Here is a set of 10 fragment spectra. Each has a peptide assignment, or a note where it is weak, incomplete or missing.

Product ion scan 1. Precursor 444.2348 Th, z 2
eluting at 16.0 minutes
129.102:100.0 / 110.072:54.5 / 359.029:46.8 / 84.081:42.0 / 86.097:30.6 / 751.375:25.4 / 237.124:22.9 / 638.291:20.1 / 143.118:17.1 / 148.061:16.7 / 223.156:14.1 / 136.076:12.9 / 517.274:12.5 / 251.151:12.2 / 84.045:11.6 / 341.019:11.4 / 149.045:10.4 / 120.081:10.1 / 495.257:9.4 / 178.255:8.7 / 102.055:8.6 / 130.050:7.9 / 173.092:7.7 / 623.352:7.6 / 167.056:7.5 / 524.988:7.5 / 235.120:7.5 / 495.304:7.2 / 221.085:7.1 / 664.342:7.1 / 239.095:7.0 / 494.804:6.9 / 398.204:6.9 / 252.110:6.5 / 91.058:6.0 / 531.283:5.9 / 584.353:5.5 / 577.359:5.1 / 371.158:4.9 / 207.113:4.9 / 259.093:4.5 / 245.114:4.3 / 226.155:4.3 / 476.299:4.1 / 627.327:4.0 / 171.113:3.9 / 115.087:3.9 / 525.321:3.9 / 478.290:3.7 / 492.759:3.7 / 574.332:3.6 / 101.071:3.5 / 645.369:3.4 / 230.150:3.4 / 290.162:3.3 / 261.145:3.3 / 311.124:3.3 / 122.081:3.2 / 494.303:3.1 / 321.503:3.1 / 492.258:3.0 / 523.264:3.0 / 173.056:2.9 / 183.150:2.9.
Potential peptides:
  TYKPHLE (confidence 99%)
Protein match: E3 ubiquitin-protein ligase ZFP91 (ZFP91, Q96JP5); Protein's organism: Homo sapiens
Fragment matches: E-H2O immonium 84.045; K-NH3 immonium 84.081; L/I immonium 86.097; E immonium 102.055; H immonium 110.072; y1-H2O 130.050; Y immonium 136.076; y1 148.061; a2 237.124; y2 261.145; y3 398.204; internal KPHL 476.299; y4 495.257; y5 623.352; b5 627.327

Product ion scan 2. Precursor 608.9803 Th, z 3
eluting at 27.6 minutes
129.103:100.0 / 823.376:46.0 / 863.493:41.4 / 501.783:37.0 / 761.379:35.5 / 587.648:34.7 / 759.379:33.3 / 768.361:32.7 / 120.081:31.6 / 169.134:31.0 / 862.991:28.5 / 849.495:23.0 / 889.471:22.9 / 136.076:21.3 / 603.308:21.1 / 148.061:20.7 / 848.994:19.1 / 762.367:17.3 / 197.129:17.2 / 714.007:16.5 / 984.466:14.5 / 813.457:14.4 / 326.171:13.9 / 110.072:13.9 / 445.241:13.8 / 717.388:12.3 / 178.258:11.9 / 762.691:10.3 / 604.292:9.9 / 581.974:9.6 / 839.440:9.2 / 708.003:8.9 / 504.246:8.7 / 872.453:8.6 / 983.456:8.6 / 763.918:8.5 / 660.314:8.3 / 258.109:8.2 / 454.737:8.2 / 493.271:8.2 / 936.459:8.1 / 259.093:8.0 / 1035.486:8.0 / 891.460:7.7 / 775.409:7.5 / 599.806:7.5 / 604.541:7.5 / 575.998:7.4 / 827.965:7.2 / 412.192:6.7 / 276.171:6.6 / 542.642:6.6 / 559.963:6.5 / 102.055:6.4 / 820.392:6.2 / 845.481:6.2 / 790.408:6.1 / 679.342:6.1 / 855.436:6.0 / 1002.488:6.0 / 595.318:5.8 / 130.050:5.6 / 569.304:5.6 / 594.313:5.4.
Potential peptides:
  YQRLM(ox)DIKSRLEQE (confidence 90%)
Protein match: Keratin, type I cytoskeletal 19 (KRT19, P08727); Protein's organism: Homo sapiens
Fragment matches: E immonium 102.055; y1-H2O 130.050; Y immonium 136.076; y1 148.061; y2-H2O 258.109; y2-NH3 259.093; b6++ 412.192; y7++ 445.241; y8-NH3++ 493.271; y8++ 501.783; internal M(ox)DIK 504.246; p-CH4SO+++ 587.648; p-NH3+++ 603.308; b6-CH4SO 759.379; y6 761.379; b12++ 775.409; b6 823.376; b13++ 839.440; y7-NH3 872.453; y7 889.471; b7 936.459

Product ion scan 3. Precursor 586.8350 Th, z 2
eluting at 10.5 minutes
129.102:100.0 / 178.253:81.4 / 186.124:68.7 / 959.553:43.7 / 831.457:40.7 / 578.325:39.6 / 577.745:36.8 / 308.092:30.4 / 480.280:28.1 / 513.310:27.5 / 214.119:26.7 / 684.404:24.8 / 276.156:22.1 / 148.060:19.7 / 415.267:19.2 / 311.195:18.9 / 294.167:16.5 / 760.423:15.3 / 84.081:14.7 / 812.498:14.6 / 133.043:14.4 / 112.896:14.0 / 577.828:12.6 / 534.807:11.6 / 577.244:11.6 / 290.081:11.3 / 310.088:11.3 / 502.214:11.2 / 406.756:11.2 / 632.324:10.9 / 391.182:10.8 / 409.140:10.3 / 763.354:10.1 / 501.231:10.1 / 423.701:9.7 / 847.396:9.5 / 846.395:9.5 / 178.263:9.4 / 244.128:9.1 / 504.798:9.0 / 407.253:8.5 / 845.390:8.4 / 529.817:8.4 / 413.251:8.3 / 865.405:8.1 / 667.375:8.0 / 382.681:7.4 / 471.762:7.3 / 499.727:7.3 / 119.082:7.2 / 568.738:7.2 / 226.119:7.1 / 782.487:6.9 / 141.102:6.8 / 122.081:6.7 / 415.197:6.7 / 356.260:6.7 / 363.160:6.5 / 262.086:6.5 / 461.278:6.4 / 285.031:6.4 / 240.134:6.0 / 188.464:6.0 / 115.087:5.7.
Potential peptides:
  NVKAKIQDKE (confidence 99%)
Fragment matches: K-NH3 immonium 84.081; y1 148.060; a2 186.124; b2 214.119; y2 276.156; y3 391.182; b4 413.251; y8-NH3++ 471.762; y8++ 480.280; y4-H2O 501.231; y4-NH3 502.214; b9-NH3++ 504.798; b9++ 513.310; y9++ 529.817; p-H2O++ 577.828; p-NH3++ 578.325; y5 632.324; y6 760.423; b7 782.487; y7 831.457; y8 959.553

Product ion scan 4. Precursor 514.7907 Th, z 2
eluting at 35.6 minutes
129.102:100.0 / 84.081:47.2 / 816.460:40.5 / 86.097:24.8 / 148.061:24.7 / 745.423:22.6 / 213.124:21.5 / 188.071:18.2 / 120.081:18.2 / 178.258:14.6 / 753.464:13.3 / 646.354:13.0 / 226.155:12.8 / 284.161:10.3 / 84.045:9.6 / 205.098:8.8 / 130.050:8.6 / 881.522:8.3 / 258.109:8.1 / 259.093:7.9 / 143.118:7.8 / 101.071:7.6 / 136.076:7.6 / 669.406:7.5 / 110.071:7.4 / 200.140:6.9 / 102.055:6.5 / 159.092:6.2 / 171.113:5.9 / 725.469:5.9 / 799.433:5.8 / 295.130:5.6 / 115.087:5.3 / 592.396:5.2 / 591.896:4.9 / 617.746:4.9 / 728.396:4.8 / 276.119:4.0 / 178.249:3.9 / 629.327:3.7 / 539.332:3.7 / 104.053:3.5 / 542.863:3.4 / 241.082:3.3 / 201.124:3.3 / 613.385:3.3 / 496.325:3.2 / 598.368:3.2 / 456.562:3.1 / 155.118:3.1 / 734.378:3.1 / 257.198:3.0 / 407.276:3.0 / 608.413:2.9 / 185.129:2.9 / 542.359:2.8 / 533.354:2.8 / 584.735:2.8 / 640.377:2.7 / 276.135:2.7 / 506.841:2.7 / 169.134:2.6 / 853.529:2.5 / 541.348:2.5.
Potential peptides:
  (ac)-AVAVRTLQE (confidence 99%)
Protein match: Pinin (PNN, Q9H307); Protein's organism: Homo sapiens
Fragment matches: E-H2O immonium 84.045; L/I immonium 86.097; Q immonium 101.071; E immonium 102.055; y1-H2O 130.050; y1 148.061; a2 185.129; b2 213.124; y2-H2O 258.109; y2-NH3 259.093; y2 276.119; b3 284.161; b5 539.332; y5-NH3 629.327; b6 640.377; y5 646.354; a7 725.469; y6-NH3 728.396; y6 745.423; b7 753.464; y7-NH3 799.433; y7 816.460; a8 853.529; b8 881.522

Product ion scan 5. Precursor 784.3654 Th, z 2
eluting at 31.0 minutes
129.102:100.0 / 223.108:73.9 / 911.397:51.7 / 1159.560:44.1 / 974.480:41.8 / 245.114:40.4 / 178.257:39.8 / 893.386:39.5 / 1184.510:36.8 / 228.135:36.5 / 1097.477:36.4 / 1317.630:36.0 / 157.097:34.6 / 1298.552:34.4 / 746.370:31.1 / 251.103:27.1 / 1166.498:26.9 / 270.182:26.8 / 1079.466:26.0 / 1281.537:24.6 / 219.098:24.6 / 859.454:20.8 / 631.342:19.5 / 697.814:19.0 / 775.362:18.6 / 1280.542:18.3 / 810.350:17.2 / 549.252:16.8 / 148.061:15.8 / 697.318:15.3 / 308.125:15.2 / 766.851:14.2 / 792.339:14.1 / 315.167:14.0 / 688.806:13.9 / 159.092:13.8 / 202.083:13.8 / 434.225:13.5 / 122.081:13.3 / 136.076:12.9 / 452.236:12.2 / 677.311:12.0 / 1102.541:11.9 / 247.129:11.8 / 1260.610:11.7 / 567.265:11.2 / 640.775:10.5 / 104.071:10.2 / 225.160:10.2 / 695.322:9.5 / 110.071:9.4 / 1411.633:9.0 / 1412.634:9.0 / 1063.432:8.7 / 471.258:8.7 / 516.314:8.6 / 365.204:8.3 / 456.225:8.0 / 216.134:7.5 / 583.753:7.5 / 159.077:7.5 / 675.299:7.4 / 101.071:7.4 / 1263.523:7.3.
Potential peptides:
  SYGTGQDIDDRIVE (confidence 99%)
Protein match: Unconventional myosin-VI (MYO6, Q9UM54); Protein's organism: Homo sapiens
Fragment matches: Q immonium 101.071; Y immonium 136.076; y1 148.061; a2 223.108; y2 247.129; b2 251.103; b3 308.125; y4 516.314; y5 631.342; y6 746.370; p-H2O++ 775.362; y7 859.454; y8 974.480; y9 1102.541; y10 1159.560; y11 1260.610; y12 1317.630

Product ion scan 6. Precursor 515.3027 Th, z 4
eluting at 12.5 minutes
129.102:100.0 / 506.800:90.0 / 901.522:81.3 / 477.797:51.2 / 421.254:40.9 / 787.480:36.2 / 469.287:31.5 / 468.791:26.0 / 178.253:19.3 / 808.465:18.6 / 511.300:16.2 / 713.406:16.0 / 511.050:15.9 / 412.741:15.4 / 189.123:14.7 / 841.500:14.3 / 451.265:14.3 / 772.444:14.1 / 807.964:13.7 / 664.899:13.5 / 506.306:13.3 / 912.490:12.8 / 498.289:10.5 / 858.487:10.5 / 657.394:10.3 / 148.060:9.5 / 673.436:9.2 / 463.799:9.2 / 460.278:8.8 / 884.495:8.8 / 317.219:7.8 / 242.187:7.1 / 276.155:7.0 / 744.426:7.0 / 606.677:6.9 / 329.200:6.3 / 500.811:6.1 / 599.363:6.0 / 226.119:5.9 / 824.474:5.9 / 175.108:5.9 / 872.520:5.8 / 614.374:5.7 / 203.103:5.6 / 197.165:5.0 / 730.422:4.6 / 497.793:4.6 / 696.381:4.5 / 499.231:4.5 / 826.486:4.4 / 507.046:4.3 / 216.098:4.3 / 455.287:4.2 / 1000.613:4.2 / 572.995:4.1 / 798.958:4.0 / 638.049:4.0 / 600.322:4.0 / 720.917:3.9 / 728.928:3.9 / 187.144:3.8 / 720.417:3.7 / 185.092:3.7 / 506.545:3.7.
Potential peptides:
  KLTTASQTNIKKSPGKVKE (confidence 99%)
Protein match: U3 small nucleolar RNA-associated protein NOL7 (NOL7, Q9UMY1); Protein's organism: Homo sapiens
Fragment matches: y1 148.060; b2 242.187; y2 276.155; y6++ 329.200; b5-NH3 498.289; y9++ 500.811; p-NH3++++ 511.050; p-NH3++++ isotope 511.300; y11++ 614.374; y6 657.394; y12++ 664.899; y13-NH3++ 720.417; y13-NH3++ isotope 720.917; y13++ 728.928; y7 744.426; y14++ 772.444; y15-H2O++ 798.958; y15++ 807.964; y15++ isotope 808.465; y16++ 858.487; y8 872.520; y9 1000.613

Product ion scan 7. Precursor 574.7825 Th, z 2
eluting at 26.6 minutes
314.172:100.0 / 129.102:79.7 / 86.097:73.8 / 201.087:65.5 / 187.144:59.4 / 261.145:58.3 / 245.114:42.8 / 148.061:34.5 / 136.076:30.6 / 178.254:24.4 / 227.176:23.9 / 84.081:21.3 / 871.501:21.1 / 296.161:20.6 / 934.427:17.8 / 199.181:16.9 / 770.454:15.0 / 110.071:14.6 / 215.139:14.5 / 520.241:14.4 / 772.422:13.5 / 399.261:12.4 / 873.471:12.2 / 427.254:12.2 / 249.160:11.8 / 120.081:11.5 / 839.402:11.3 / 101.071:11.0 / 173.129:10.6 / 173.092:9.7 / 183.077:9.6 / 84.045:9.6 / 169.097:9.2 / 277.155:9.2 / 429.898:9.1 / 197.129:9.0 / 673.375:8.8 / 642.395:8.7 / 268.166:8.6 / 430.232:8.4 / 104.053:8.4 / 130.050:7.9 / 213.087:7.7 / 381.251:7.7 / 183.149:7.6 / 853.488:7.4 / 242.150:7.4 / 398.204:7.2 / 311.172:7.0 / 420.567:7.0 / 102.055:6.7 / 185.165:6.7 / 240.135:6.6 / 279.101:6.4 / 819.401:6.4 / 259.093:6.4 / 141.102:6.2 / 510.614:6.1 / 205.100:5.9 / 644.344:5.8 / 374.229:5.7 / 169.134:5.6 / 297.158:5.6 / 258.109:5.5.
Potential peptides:
  TLDNGKPFQE (confidence 90%)
Protein match: Aldehyde dehydrogenase X, mitochondrial (ALDH1B1, P30837); Protein's organism: Homo sapiens
Fragment matches: E-H2O immonium 84.045; K-NH3 immonium 84.081; L/I immonium 86.097; Q immonium 101.071; E immonium 102.055; F immonium 120.081; y1-H2O 130.050; y1 148.061; a2 187.144; b2-H2O 197.129; b2 215.139; y2-H2O 258.109; y2-NH3 259.093; y4 520.241; y7 819.401; y8 934.427

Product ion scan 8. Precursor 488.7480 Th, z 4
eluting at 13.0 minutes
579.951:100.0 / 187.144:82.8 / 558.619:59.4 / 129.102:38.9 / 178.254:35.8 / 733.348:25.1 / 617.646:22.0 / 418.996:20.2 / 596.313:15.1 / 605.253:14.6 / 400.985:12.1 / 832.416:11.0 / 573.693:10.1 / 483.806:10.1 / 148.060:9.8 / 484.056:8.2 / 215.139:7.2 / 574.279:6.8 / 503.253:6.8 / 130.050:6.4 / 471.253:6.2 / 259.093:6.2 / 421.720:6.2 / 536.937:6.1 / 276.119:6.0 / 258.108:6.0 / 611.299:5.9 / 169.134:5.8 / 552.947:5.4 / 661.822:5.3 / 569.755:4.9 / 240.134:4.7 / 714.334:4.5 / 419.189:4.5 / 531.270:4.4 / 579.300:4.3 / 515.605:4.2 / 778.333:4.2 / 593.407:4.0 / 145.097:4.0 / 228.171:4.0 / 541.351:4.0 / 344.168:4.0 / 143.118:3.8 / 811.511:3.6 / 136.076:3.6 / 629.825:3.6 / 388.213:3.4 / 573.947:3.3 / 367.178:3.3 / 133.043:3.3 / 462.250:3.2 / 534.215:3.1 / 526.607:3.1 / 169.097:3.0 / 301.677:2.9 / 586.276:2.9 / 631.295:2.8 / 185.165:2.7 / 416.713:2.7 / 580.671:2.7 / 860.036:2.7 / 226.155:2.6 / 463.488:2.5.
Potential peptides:
  TIC(cam)RVTGGM(ox)KVKADRDE (confidence 99%)
Protein match: Small ribosomal subunit protein uS11 (RPS14, P62263); Protein's organism: Homo sapiens
Fragment matches: y1-H2O 130.050; C(cam) immonium 133.043; y1 148.060; a2 187.144; b2 215.139; internal KV 228.171; y6++ 367.178; y7++ 416.713; y3 419.189; y16++++ 463.488; y14+++ 526.607; b4 531.270; y4 534.215; y10-NH3++ 574.279; y11-CH4SO++ 579.300; y15+++ 579.951; y5 605.253; y11++ 611.299; y16+++ 617.646; y12-CH4SO++ 629.825; y12++ 661.822; y6 733.348; y7 832.416

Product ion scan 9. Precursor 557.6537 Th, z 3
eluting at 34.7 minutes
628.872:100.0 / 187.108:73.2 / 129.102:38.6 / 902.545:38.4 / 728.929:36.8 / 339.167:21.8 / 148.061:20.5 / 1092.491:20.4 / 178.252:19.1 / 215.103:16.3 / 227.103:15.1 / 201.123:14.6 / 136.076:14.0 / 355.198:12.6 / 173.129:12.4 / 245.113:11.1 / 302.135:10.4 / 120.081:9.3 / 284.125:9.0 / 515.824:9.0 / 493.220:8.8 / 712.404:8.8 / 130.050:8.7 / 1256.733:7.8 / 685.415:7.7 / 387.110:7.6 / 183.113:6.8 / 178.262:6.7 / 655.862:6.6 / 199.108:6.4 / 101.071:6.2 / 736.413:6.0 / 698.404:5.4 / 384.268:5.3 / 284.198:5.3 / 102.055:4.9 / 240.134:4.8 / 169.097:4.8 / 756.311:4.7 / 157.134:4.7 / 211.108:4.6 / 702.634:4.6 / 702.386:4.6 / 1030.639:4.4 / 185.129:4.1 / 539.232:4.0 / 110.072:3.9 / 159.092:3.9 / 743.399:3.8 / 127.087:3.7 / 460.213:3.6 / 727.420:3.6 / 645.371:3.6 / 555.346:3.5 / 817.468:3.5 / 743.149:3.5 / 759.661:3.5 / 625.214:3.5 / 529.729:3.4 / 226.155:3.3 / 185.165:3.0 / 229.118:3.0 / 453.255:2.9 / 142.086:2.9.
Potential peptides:
  DVSIPEKPKLRFIE (confidence 90%)
Protein match: Large ribosomal subunit protein uL16m (MRPL16, Q9NX20); Protein's organism: Homo sapiens
Fragment matches: E immonium 102.055; F immonium 120.081; y1-H2O 130.050; y1 148.061; internal SI-CO 173.129; internal SI-H2O 183.113; a2 187.108; internal PE-CO 199.108; internal SI 201.123; b2 215.103; internal KP 226.155; internal PE 227.103; b3-H2O 284.125; b3 302.135; internal PEK 355.198; y8++ 515.824; y10++ 628.872; y11++ 685.415; y12++ 728.929; y7 902.545; y8 1030.639; y10 1256.733

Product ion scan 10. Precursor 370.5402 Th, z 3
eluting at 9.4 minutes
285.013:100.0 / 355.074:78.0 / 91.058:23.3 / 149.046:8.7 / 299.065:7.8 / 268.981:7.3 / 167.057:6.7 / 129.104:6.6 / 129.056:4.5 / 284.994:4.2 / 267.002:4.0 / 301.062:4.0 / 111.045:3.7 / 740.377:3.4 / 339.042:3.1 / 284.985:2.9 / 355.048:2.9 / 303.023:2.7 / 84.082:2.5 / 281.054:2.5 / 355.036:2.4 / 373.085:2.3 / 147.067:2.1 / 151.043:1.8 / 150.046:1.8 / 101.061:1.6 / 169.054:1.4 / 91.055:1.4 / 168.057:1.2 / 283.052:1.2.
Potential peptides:
  VAAKAERVHE (confidence 60%)
Fragment matches: K-NH3 immonium 84.082; y6 740.377

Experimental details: Sample source (organism): Homo sapiens. The study examines how ACAD10 and ACAD11 metabolize 4-hydroxy fatty acids and how ACAD10 is internally cleaved during maturation. This dataset contains proteomic analysis of HA-tagged ACAD10 pulled down from HepG2 cells, used to map the internal cleavage site of ACAD10 by searching with trypsin or GluC (semi-specific) digestion settings. Sample details: material: cell lysate affinity pull-down; extract: anti-HA pull-down. Peptides were generated by digestion with Glu-C. Recorded with HCD fragmentation (instrument: Orbitrap Fusion Lumos).